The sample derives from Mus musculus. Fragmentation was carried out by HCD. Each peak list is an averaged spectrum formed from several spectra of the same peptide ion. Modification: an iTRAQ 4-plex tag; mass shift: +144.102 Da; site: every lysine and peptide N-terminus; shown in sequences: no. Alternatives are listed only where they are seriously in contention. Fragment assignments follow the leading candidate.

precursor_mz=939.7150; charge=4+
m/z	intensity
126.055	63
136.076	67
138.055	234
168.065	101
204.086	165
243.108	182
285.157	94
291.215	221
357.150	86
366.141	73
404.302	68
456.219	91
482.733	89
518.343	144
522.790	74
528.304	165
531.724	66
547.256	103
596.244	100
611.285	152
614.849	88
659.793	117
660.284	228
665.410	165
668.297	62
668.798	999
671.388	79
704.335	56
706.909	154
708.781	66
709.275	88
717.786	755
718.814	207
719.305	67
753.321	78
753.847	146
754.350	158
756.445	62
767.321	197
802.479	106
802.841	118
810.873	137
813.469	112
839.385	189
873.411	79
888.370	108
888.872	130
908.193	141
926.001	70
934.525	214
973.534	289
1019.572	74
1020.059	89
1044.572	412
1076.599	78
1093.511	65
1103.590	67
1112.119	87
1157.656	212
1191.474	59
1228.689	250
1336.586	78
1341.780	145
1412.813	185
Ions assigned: 291.215 is y1 +K, 404.302 is y2 +L, 518.343 is y3 +N, 665.410 is y4 +F, 802.479 is y5 +H, 973.534 is y7 +GN, 1044.572 is y8 +A, 522.790 is y8^2, 1157.656 is y9 +I, 1228.689 is y10 +A, 614.849 is y10^2, 1341.780 is y11 +L, 671.388 is y11^2, 1412.813 is y12 +A, 706.909 is y12^2, 756.445 is y13^2 +V, 813.469 is y14^2 +N, 934.525 is y16^2 +NQ, 1019.572 is y18^2 +GI, 1076.599 is y19^2 +N, 1112.119 is y20^2 +A, 531.724 is b8^2, 1191.474 is b9 +E, 596.244 is b9^2, 717.786 is b11^2 +QD, 767.321 is b12^2 +V, 802.841 is b13^2 +A, 888.370 is b15^2 +NG, 926.001 is y16-NH3^2, 1103.590 is y20-NH3^2, 528.304 is b4-H2O, 482.733 is b8-H3PO4^2, 1093.511 is b9-H3PO4, 547.256 is b9-H3PO4^2, 611.285 is b10-H3PO4^2, 1336.586 is b11-H3PO4, 668.798 is b11-H3PO4^2, 708.781 is b11-H2O^2, 709.275 is b11-NH3^2, 753.847 is b13-H3PO4^2, 810.873 is b14-H3PO4^2, 839.385 is b15-H3PO4^2, 243.108 is internal-NQ, 285.157 is internal-VAN, 357.150 is internal-NQN, 456.219 is internal-NQNV, 136.076 is imm. Y, 754.350 is b13-H3PO4^2 13C, 888.872 is b15^2 13C, 1020.059 is y18^2 13C
Interpretation: SRASGS[+79.9663]YEEQDVANGINQNVALAIAGNHFNLK
Estimated probability: 0.40
Runners-up: SRAS[+79.9663]GSYEEQDVANGINQNVALAIAGNHFNLK (0.30); S[+79.9663]RASGSYEEQDVANGINQNVALAIAGNHFNLK (0.25)
The fragments leave the site open.
Protein's organism: Mus musculus